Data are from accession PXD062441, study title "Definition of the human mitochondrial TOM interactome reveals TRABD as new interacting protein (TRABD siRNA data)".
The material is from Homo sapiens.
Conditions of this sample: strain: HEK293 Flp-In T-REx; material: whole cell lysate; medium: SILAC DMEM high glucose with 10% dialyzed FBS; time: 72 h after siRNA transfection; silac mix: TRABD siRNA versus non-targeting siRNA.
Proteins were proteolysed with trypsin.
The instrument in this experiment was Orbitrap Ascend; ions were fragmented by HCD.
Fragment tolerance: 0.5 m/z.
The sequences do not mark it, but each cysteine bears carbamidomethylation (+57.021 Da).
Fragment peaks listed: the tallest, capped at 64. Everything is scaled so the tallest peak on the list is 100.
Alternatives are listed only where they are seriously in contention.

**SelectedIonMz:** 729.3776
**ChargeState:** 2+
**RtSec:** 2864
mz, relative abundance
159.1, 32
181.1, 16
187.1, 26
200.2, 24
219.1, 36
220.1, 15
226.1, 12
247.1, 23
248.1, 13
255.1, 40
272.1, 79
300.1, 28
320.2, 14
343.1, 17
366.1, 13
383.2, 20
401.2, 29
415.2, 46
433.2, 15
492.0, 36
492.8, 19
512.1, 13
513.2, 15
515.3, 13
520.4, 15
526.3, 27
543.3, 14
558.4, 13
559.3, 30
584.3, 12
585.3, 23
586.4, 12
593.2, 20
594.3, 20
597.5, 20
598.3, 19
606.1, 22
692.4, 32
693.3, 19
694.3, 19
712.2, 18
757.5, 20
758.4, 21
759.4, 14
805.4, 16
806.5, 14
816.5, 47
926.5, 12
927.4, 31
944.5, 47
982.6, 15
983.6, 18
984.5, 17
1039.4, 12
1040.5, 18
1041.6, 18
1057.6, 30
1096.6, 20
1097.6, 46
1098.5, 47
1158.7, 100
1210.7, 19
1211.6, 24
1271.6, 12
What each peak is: y10 at 1158.7, a2 at 272.1, y7 at 816.5, y8 at 944.5, y3 at 415.2, y8-NH3 at 927.4, y9 at 1057.6, b3 at 401.2, b2 at 300.1, y4-NH3 at 526.3, b3-H2O at 383.2, y9-NH3 at 1040.5, y4 at 543.3, y11 at 1271.6, y8-H2O at 926.5
Top candidate: WLTIQSGEQPYK(+8.01)
Match probability: 0.99
Modifications: a heavy SILAC label on K12; Molecular formula: C61[13C]6H100N14[15N]2O20; Monoisotopic mass: 1456.7442 Da; Matched intensity: 35%; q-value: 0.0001; Species: Homo sapiens; Measured neutral mass: 1456.741 Da